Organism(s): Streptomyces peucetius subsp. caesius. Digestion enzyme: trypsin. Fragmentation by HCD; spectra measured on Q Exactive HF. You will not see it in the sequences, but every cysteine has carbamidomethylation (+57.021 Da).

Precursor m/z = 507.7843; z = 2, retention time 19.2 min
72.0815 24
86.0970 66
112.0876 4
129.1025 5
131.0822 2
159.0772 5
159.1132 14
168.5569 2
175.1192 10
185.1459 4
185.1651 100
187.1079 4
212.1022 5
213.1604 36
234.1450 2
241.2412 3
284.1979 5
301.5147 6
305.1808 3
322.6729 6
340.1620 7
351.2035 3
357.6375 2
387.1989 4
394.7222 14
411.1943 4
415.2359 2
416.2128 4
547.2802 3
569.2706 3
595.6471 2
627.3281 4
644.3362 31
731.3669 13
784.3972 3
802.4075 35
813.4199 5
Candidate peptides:
1) LVASPNQASK | 99%
PTMs: none
Chemical formula: C43H75N13O15
Calculated mass: 1013.5506 Da
Mass error: +3.4 ppm
Explained intensity: 80%
Precursor neutral mass: 1013.554 Da
Labelled peaks: 72.0815 immonium V | 86.0970 immonium L/I | 129.1025 y1-H2O | 131.0822 int(AS-CO) | 159.0772 int(AS) | 185.1651 a2 | 212.1022 int(PN) | 213.1604 b2 | 234.1450 y2 | 284.1979 b3 | 305.1808 y3 | 322.6729 y6^2 | 340.1620 int(PNQ) | 415.2359 y4-H2O | 416.2128 y4-NH3 | 547.2802 y5 | 644.3362 y6 | 731.3669 y7 | 784.3972 y8-H2O | 802.4075 y8